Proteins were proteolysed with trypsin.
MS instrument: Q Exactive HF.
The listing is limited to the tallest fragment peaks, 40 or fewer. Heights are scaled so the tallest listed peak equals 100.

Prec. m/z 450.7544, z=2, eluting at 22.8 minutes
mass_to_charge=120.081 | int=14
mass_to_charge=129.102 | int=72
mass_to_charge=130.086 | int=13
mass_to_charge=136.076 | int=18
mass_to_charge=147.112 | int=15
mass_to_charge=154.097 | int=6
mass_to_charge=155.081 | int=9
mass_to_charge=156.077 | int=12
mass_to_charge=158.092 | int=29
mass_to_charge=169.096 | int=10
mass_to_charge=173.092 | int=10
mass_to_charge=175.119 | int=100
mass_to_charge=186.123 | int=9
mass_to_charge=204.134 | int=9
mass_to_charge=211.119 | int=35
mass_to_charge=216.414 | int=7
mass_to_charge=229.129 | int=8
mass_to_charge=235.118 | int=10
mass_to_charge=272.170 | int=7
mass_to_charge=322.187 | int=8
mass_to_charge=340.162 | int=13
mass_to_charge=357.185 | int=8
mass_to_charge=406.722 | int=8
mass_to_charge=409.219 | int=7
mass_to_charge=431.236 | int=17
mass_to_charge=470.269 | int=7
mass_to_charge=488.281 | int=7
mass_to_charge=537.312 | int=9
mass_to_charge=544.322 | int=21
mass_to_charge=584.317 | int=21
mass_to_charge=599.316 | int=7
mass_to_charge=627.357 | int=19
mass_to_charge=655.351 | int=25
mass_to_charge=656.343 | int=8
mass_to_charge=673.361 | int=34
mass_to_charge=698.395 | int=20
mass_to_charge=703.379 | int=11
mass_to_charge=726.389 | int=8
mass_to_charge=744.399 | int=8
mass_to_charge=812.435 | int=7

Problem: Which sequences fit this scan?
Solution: {"ARELNAAR": "99%"}

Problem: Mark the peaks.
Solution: y1-NH3 158.092; y1 175.119; b2-NH3 211.119; y2-NH3 229.129; b3-NH3 340.162; b3 357.185; y7-NH3++ 406.722; y4 431.236; b4 470.269; y5 544.322; b5 584.317; a6 627.357; b6 655.351; y6 673.361; a7 698.395; b7 726.389; y7-NH3 812.435

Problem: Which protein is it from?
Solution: Ribosomal protein L19 (IFM53868_04376, A0ABQ1ANE6, Aspergillus udagawae), residues 2754 to 2761 (shared; other genes: 7).

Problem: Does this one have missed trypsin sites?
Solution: The enzyme failed to cut after R2, giving a count of 1.

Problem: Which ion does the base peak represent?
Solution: m/z 175.119 corresponds to y1, i.e. the last residue (R), charge 1+.